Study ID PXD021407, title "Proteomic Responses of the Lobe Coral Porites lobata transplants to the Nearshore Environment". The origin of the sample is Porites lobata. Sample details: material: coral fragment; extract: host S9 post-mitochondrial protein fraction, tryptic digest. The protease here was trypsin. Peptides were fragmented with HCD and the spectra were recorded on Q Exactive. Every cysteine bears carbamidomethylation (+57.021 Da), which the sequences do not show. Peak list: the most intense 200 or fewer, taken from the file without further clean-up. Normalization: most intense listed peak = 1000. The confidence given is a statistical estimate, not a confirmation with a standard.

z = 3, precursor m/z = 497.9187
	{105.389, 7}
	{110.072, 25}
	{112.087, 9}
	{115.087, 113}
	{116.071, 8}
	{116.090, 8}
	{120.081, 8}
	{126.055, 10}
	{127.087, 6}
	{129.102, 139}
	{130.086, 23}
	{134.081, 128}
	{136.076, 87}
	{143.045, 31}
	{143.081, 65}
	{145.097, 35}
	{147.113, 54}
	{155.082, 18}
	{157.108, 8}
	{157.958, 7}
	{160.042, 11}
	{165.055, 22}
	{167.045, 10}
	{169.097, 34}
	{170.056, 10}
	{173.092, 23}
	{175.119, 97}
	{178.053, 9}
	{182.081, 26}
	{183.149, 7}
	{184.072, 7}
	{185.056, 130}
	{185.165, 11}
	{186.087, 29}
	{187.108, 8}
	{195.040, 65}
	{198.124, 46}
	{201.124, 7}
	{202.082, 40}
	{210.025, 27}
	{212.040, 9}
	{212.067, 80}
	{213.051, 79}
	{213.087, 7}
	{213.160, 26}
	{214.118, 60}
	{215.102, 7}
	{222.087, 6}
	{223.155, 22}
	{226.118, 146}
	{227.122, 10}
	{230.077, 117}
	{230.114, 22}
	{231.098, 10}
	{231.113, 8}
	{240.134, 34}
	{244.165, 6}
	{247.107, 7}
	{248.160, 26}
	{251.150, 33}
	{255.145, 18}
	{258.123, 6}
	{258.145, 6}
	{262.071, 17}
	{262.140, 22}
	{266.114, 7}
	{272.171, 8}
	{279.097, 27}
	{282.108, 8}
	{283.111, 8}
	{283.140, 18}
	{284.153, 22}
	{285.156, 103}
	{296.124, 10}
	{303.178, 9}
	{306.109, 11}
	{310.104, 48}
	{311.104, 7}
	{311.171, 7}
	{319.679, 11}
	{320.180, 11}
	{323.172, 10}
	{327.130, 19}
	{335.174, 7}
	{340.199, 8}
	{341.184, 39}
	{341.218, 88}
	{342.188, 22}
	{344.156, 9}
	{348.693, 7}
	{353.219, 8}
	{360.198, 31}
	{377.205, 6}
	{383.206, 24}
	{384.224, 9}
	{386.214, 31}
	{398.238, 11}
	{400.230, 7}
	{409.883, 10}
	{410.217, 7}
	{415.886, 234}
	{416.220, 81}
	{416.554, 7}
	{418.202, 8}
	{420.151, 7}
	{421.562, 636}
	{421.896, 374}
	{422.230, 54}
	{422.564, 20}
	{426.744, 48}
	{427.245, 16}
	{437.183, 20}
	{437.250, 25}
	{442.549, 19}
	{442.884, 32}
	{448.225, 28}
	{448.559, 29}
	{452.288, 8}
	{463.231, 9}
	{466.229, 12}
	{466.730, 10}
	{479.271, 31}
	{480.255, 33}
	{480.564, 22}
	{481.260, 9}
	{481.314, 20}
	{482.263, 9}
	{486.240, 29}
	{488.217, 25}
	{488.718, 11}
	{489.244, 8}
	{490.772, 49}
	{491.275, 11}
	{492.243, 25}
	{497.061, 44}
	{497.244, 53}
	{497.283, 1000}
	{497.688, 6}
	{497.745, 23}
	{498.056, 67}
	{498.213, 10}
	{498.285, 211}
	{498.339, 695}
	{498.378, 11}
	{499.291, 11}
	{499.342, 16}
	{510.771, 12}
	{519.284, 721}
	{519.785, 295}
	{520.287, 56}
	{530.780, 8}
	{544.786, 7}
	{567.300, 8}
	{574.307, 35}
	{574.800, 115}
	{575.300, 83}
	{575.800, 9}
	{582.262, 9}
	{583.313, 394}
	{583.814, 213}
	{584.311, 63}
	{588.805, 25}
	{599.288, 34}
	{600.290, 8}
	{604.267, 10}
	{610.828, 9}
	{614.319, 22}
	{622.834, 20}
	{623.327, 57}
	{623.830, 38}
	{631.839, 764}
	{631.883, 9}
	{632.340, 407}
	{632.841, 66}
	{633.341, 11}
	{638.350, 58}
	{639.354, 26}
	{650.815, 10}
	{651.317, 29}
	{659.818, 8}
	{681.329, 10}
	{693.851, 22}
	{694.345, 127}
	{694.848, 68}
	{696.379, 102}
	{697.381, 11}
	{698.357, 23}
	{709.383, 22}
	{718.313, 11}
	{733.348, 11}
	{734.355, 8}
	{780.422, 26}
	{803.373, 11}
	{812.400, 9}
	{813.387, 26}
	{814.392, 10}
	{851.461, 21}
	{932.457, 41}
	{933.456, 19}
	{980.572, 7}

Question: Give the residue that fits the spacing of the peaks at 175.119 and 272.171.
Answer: The match is proline (P): gap 97.052, residue mass 97.053.

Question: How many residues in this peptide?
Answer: 15 residues long.

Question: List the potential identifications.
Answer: DNPQGQRPGGVGGPR
Certainty: 0.99

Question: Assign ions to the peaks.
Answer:
631.839	y13(2+)
519.284	y11(2+)
421.562	y13(3+)
632.340	y13(2+) 13C
583.313	y12(2+)
421.896	y13(3+) 13C
519.785	y11(2+) 13C
583.814	y12(2+) 13C
226.118	PQ internal
230.077	b2
574.800	y12-NH3(2+)
696.379	y8
175.119	y1
575.300	y12-NH3(2+) 13C
212.067	b2-H2O
213.051	b2-NH3
632.841	y13(2+) 13C2
584.311	y12(2+) 13C2
214.118	GGV internal
623.327	y13-NH3(2+)
520.287	y11(2+) 13C2
422.230	y13(3+) 13C2
490.772	y10(2+)
310.104	b3-NH3
426.744	y9(2+)
198.124	PQ-CO internal
202.082	a2
623.830	y13-NH3(2+) 13C
386.214	y4
186.087	QG internal
492.243	prec-NH3(3+)
342.188	GQR internal
422.564	y13(3+) 13C3
327.130	b3
155.082	PG internal
255.145	y2-NH3
283.140	PQG internal
427.245	y9(2+) 13C
510.771	y11-NH3(2+)
697.381	y8 13C
633.341	y13(2+) 13C3
491.275	y10(2+) 13C
227.122	PQ internal 13C
575.800	y12-NH3(2+) 13C2
112.087	immonium R-NH3
272.171	y2
157.108	y1-H2O
567.300	PQGQR internal
348.693	y8(2+)
311.104	b3-NH3 13C
311.171	PGGV internal
127.087	PG-CO internal